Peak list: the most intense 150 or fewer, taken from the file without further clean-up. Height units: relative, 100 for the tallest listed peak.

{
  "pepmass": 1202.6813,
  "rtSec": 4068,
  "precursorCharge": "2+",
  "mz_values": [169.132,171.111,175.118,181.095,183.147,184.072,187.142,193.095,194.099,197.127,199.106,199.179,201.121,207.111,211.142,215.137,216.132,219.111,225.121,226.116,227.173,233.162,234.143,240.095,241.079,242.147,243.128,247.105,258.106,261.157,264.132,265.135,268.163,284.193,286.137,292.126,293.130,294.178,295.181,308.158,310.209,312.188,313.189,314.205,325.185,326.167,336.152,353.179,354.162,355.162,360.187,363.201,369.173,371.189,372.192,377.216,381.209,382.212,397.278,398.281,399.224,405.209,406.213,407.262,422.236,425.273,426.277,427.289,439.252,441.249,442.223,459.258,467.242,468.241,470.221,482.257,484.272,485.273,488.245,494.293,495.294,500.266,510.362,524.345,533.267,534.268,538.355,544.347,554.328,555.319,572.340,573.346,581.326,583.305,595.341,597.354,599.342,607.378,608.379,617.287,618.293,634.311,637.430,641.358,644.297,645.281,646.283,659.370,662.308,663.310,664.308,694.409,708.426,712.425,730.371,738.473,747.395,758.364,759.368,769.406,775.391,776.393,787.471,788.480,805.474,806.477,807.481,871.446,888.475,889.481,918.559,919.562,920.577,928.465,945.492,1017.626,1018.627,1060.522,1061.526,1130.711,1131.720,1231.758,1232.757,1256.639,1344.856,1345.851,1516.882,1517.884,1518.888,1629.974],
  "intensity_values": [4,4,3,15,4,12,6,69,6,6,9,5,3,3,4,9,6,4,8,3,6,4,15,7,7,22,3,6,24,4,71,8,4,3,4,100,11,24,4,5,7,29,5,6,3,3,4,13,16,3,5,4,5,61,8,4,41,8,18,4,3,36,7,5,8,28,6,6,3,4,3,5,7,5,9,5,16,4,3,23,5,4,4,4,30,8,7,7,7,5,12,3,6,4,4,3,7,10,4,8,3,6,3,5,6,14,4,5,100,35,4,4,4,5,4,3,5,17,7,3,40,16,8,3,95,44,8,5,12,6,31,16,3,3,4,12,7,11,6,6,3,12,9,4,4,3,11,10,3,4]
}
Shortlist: {"(cam)-YALQELLGDITLVIPTLIFSK": "75%"}
Measured neutral mass: 2403.348 Da
Peak annotations: 234.143 y2, 381.209 y3, 494.293 y4, 607.378 y5, 708.426 y6, 805.474 y7, 918.559 y8, 1017.626 y9, 1130.711 y10, 1231.758 y11, 1516.882 y14, 1629.974 y15, 292.126 b2, 405.209 b3, 533.267 b4, 662.308 b5, 775.391 b6, 888.475 b7, 945.492 b8, 1060.522 b9, 216.132 y2-H2O, 363.201 y3-H2O, 787.471 y7-H2O, 644.297 b5-H2O, 645.281 b5-NH3, 758.364 b6-NH3, 871.446 b7-NH3, 928.465 b8-NH3, 1256.639 b11-H2O, 193.095 a1, 264.132 a2, 377.216 a3, 634.311 a5, 747.395 a6, 171.111 int(LG), 181.095 int(PT-H2O), 183.147 int(IP-CO), 187.142 int(IT-CO), 197.127 int(IT-H2O), 199.106 int(PT), 199.179 int(LL-CO), 211.142 int(IP), 215.137 int(IT), 227.173 int(LL), 233.162 int(IF-CO), 240.095 int(QE-H2O), 242.147 int(LQ), 258.106 int(QE), 261.157 int(IF), 284.193 int(LLG), 286.137 int(LGD), 294.178 int(IPT-H2O), 310.209 int(VIP), 312.188 int(IPT), 314.205 int(TLV), 353.179 int(LQE-H2O), 371.189 int(LQE), 399.224 int(LLGD), 425.273 int(IPTL), 427.289 int(ITLV), 442.223 int(ALQE), 484.272 int(LQEL), 572.340 int(PTLIF), 659.370 int(PTLIFS), 194.099 a1 iso1, 265.135 a2 iso1, 293.130 b2 iso1, 295.181 int(IPT-H2O) iso1, 313.189 int(IPT) iso1, 372.192 int(LQE) iso1, 382.212 y3 iso1, 406.213 b3 iso1, 426.277 int(IPTL) iso1, 485.273 int(LQEL) iso1, 495.294 y4 iso1, 534.268 b4 iso1, 573.346 int(PTLIF) iso1, 608.379 y5 iso1, 646.283 b5-NH3 iso1, 663.310 b5 iso1, 664.308 b5 iso2, 759.368 b6-NH3 iso1, 776.393 b6 iso1, 788.480 y7-H2O iso1, 806.477 y7 iso1, 807.481 y7 iso2, 889.481 b7 iso1, 919.562 y8 iso1, 1018.627 y9 iso1, 1061.526 b9 iso1, 1131.720 y10 iso1, 1232.757 y11 iso1, 1517.884 y14 iso1, 1518.888 y14 iso2

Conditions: Recorded for this sample: genotype: wild type. Enzyme: trypsin. The fragments were produced by HCD.